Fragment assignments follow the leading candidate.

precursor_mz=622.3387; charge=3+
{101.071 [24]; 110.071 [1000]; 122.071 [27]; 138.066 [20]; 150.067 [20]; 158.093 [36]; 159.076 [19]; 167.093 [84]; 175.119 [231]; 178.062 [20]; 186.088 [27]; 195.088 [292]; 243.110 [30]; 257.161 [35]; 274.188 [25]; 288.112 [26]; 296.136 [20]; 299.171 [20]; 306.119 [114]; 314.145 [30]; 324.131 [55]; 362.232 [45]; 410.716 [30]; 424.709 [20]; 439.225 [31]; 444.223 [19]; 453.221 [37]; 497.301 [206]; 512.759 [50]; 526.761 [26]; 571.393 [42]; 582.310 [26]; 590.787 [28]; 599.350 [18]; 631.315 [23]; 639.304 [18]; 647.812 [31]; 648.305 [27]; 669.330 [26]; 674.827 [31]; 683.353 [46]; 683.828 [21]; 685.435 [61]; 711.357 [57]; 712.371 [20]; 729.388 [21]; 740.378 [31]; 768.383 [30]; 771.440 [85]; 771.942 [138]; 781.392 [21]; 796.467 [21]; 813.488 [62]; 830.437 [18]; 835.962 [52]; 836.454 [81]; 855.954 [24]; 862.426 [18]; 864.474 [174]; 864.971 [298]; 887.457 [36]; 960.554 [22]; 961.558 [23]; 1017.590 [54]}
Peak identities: 175.119 (y1), 274.188 (y2), 571.393 (y5), 685.435 (y6), 813.488 (y7), 960.554 (y8), 1017.590 (y9), 712.371 (y12²⁺), 424.709 (b4²⁺), 453.221 (b5²⁺), 526.761 (b6²⁺), 590.787 (b7²⁺), 647.812 (b8²⁺), 158.093 (y1-NH3), 257.161 (y2-NH3), 796.467 (y7-NH3), 582.310 (y10-NH3²⁺), 444.223 (b5-H2O²⁺), 639.304 (b8-NH3²⁺), 674.827 (b9-NH3²⁺), 186.088 (internal NA), 243.110 (internal QN), 299.171 (internal NAL), 314.145 (internal QNA), 101.071 (Imm-Q), 110.071 (Imm-H), 961.558 (y8 M+1)
Putative peptide: [iTRAQ8plex]-HGE[Carbamidomethyl]YGFQNALIVR
Match probability: 45%
Also possible: [iTRAQ8plex]-H[Carbamidomethyl]GEYGFQNALIVR - 25%
Localization is not certain.
Measured neutral mass: 1863.994 Da

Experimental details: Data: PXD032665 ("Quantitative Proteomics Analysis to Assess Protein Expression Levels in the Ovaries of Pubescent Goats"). Organism: Capra hircus. Experimental condition: strain: Anhui white goat; material: ovary; itraq mix: prepubertal and pubertal ovaries. Cleaved with trypsin. The experiment used Q Exactive HF as its mass spectrometer.